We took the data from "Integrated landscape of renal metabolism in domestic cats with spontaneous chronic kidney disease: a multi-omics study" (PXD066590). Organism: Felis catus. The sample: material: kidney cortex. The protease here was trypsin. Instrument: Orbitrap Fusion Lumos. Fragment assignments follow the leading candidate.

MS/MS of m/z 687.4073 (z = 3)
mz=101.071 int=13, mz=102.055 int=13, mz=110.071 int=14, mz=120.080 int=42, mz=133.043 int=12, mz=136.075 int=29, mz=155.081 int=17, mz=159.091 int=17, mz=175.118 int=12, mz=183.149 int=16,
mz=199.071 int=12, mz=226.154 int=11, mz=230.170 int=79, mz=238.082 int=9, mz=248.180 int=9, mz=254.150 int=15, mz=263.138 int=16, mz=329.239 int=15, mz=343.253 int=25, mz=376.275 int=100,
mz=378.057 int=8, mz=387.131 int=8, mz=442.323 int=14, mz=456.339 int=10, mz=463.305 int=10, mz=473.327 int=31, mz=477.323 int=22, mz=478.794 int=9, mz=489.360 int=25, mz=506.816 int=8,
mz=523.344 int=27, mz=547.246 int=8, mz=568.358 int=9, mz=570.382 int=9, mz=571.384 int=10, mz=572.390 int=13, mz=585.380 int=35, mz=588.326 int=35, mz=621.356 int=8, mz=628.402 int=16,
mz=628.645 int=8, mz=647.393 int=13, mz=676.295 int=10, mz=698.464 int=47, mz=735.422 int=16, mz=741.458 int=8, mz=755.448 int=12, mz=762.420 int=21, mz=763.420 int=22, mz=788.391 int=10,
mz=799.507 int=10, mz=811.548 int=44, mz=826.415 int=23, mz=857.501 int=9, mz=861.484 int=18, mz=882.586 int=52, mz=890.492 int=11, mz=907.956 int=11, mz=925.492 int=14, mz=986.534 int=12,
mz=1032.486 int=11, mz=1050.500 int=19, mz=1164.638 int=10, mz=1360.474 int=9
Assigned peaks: 376.28 y1, 477.32 y2, 826.42 y5, 925.49 y6, 343.25 b1, 456.34 b2, 585.38 b3, 698.46 b4, 811.55 b5, 882.59 b6, 647.39 y4-CH4SO, 762.42 y5-CH4SO, 861.48 y6-CH4SO, 254.15 int PGV, 102.06 Imm-E, 230.17 intact tag
Best match: [TMT6plex]-ILELLAPGVVDSM[Oxidation]TK[TMT6plex]
Confidence: 99%
Other contenders: none close
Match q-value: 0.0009
Source protein: Serpin domain-containing protein (SERPINB1, A0ABI7ZJH1)
Protein positions: 220-234
Measured neutral mass: 2059.200 Da